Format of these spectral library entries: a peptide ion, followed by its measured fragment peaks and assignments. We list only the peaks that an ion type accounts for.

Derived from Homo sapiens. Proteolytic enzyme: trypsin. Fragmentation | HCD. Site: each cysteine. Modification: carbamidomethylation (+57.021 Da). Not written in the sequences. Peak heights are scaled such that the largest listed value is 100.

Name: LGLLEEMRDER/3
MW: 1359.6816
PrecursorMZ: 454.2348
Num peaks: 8
143.119 34 a2
171.113 19 b2
175.119 37 y1
304.161 80 y2
482.714 20 y7 2+
539.252 40 y8 2+
595.801 34 y9 2+
624.308 100 y10 2+
Estimated probability: 99%

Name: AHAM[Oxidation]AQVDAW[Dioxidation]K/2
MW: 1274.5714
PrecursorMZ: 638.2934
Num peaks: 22
110.072 17 imm H
129.103 20 y1-H2O
130.087 9 y1-NH3
147.113 20 y1
181.109 19 a2
209.104 100 b2
280.141 29 b3
348.156 9 y2-NH3
365.184 9 y2
436.221 17 y3
551.246 13 y4
570.777 10 y10-CH4SO 2+
602.775 25 y10 2+
606.295 17 precursor-CH4SO 2+
626.272 6 b6
650.315 11 y5
840.369 8 b8
849.409 14 y7
932.446 14 y8-CH4SO
996.450 11 y8
1003.486 34 y9-CH4SO
1067.483 29 y9
Estimated probability: 90%

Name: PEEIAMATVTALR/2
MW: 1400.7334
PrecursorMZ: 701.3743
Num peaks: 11
175.120 40 y1
199.109 41 a2
227.103 59 b2
356.146 86 b3
469.231 29 b4
660.401 25 y6
731.447 39 y7
862.482 70 y8
933.519 100 y9
1046.604 34 y10
1175.642 46 y11
Estimated probability: 99%

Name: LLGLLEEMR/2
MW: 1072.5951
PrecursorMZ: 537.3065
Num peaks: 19
143.118 2 LG-CO internal
158.094 1 y1-NH3
171.113 2 LG internal
175.119 5 y1
199.181 55 a2
227.176 18 b2
243.133 2 LE internal
284.197 21 b3
289.134 2 y2-NH3
306.159 10 y2
369.287 5 a4
397.282 3 b4
435.204 7 y3
564.245 16 y4
677.329 29 y5
790.414 7 y6
830.407 2 y7-NH3
847.435 100 y7
960.517 13 y8
Estimated probability: 99%